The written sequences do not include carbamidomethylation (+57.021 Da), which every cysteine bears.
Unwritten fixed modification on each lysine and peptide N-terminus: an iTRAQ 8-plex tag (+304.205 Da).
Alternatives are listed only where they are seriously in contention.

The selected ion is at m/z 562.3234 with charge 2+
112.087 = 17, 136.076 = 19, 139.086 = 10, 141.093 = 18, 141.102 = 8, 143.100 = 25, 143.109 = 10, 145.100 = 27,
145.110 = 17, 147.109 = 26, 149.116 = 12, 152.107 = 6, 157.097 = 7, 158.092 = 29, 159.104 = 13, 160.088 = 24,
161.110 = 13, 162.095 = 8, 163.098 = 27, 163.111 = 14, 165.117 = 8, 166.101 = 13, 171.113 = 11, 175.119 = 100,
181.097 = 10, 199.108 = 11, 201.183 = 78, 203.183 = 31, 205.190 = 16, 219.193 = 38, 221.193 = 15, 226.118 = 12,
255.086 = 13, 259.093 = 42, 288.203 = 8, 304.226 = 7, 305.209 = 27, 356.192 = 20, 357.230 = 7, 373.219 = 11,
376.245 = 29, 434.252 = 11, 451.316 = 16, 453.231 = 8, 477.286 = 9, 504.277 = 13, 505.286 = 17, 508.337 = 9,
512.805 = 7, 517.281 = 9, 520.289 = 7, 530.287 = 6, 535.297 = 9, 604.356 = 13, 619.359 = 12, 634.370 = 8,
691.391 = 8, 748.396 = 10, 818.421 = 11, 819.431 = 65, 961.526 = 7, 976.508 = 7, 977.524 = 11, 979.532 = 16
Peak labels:
m/z 175.119: y1+ +R
m/z 373.219: y3+ +PT
m/z 520.289: y4+ +F
m/z 619.359: y5+ +V
m/z 748.396: y6+ +E
m/z 376.245: b1+ +A
m/z 505.286: b2+ +E
m/z 604.356: b3+ +V
m/z 158.092: y1-NH3+
m/z 356.192: y3-NH3+
m/z 112.087: imm. R-NH3
Interpretation: AEVFPTR
Probability correct: 95%
Formula: C44[13C]7H82N13[15N]O14
Monoisotopic mass: 1122.6340 Da
Intensity explained: 24%
Bonds covered: 5 of 6
From protein: DUF3887 domain-containing protein (MAE_35080, B0JMP5)
Location: 179-185
Protein's organism: Microcystis aeruginosa
Order not fixed by the main ion series: P5-T6

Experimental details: Biological source: Microcystis aeruginosa. Cells ground in liquid nitrogen, TCA/acetone precipitation, SDT lysis, FASP trypsin digestion, 8-plex iTRAQ labelling, pooled, SCX fractionation into 15 fractions, C18 nanoLC-MS/MS (60 min) on Q Exactive, positive mode, top-10 HCD. Recorded for this sample: strain: FACHB-905; material: cells; medium: BG-11 with varied phosphorus; time: 7 days; mixed conditions: phosphorus 5.4 mg/L (2 replicates), 0.054 mg/L (3 replicates), 0 mg/L (3 replicates); fraction: SCX fraction 6. The digest was prepared with trypsin. Note that the data were acquired on Q Exactive HF with HCD fragmentation.